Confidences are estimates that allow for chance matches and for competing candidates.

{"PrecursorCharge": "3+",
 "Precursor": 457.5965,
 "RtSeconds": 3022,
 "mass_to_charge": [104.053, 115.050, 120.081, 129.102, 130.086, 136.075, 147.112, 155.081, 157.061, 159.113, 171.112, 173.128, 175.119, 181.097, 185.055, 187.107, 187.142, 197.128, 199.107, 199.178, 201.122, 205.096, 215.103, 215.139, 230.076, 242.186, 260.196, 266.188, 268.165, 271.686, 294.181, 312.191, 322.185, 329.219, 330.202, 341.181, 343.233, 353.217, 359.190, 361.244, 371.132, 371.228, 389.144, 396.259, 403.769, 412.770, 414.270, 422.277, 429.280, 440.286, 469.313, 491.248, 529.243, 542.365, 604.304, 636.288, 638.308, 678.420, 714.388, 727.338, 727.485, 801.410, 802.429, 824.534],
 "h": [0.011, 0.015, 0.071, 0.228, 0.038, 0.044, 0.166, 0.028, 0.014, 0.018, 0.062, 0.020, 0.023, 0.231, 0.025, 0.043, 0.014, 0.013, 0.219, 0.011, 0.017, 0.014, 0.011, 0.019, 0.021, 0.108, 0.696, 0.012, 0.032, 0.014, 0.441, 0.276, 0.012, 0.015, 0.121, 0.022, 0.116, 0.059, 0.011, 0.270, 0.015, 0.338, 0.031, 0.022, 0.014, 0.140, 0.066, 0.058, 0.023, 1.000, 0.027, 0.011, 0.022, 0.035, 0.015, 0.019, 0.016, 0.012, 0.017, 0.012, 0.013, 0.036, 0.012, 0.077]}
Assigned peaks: 147.112 (y1); 429.280 (y4); 727.485 (y7); 824.534 (y8); 412.770 (y8²⁺); 469.313 (y9²⁺); 230.076 (b2); 129.102 (y1-H2O); 130.086 (y1-NH3); 529.243 (b5-H2O); 120.081 (Imm-F)
Suggested sequence: NN[Deamidated]GFIPGIKPGKK - likely; else N[Deamidated]NGFIPGIKPGKK - long shot

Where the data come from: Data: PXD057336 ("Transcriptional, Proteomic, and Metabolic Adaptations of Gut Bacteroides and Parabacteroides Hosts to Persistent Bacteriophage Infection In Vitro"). Protease for the digest: trypsin. Instrument: Orbitrap Exploris 480 (fragmentation by HCD).